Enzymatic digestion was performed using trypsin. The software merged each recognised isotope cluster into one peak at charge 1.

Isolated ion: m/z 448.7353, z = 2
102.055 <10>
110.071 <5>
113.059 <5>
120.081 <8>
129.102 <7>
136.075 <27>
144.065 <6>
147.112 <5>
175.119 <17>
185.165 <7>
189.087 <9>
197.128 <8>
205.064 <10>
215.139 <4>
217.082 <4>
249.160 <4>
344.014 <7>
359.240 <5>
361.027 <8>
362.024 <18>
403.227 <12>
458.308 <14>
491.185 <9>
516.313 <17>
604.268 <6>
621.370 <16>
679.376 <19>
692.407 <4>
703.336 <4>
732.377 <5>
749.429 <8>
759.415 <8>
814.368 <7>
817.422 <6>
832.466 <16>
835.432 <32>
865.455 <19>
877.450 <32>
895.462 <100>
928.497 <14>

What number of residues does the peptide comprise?
8 residues.

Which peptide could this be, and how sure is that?
M[Oxidation]GAYGLIR
Est. probability: 99%

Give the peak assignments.
136.075 -> immonium Y, 175.119 -> y1, 205.064 -> b2, 458.308 -> y4, 621.370 -> y5, 692.407 -> y6, 749.429 -> y7

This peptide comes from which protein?
NAD(P)H-quinone oxidoreductase chain 4, chloroplastic (ndhD, Q3C1Q4, Nicotiana sylvestris), residues 256 to 263.